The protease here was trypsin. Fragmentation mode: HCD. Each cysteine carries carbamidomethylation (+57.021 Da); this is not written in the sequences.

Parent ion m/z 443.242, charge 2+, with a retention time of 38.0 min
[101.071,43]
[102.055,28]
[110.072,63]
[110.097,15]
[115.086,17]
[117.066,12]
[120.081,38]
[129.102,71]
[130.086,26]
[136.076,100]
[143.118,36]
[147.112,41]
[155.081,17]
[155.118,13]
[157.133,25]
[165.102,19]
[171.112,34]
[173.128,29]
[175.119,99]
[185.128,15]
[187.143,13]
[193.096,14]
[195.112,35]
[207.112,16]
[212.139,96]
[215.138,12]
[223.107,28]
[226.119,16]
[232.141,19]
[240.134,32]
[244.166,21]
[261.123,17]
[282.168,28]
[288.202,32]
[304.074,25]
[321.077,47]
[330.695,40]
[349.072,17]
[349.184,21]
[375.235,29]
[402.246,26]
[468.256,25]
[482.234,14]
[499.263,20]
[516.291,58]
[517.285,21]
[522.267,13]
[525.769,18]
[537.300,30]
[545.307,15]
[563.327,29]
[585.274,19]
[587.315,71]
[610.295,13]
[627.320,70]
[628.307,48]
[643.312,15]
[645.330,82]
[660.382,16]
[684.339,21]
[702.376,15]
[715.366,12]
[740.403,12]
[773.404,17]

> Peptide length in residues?
8 residues in total.

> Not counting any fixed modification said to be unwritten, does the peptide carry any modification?
No.

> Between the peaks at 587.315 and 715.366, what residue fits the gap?
Spacing 128.051 -> glutamine (Q), residue mass 128.059.

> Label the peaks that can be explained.
y1: 175.119
y2: 288.202
y3: 375.235
y5: 587.315
y6: 715.366
b2: 171.112
y6-H2O++: 349.184
a2: 143.118
imm Q: 101.071

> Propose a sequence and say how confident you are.
VAQPDSLR - 98%

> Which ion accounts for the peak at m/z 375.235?
The m/z 375.235 peak is y3, meaning the last 3 residues (SLR), charge 1+.